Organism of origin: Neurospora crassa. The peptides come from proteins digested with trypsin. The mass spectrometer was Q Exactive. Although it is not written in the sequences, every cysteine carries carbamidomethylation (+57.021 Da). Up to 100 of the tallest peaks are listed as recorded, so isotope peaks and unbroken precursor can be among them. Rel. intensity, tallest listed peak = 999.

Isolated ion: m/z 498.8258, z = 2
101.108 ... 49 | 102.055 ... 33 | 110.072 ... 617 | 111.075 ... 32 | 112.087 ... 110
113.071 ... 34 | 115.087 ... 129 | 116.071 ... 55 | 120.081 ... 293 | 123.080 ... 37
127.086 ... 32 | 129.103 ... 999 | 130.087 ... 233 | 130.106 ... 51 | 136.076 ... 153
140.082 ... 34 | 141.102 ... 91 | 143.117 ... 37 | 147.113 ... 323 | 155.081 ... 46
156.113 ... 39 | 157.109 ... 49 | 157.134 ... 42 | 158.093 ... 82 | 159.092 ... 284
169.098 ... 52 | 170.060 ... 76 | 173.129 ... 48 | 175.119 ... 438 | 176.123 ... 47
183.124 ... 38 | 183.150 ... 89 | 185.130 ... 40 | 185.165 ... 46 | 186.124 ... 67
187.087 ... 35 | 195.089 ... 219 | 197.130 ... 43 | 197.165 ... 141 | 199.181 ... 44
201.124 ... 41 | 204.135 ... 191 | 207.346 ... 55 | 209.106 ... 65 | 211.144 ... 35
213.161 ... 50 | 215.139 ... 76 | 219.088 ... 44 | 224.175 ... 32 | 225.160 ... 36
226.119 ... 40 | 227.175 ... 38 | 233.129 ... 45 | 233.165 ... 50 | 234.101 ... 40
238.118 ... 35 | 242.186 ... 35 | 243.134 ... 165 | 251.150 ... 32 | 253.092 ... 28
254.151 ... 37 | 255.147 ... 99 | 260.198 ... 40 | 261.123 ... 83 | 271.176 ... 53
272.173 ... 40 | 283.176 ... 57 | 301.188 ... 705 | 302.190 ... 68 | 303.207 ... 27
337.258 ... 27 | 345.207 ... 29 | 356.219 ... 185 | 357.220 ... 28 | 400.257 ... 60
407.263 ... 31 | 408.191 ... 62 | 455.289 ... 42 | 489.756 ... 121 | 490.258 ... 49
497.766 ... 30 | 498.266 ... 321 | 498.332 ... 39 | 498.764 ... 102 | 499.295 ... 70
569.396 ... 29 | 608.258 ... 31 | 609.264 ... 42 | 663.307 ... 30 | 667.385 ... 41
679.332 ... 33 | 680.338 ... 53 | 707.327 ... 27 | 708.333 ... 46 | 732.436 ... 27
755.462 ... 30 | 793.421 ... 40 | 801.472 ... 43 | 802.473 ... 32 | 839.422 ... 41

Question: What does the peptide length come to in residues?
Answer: Peptide length = 9 residues.

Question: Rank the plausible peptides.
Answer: KILEIVPGK (confidence 99%)

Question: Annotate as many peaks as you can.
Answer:
y1 +K 147.113
y2 +G 204.135
y3 +P 301.188
y4 +V 400.257
y7 +LEI 755.462
b2 +KI 242.186
y1-18 129.103
y1-17 130.087
y2-18 186.124
y3-18 283.176
b2-18 224.175
b2-17 225.160
b3-18 337.258
a1 101.108
int VPG 254.151
int ILE 356.219
int LEIV 455.289
immonium E 102.055
y1-18 13C 130.106
y3 13C 302.190
int ILE 13C 357.220

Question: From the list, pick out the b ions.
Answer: b2.

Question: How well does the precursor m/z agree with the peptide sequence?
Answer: Theoretical m/z = 498.8262, thus error = -0.9 ppm.

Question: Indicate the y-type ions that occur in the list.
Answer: y1, y2, y3, y4 and y7.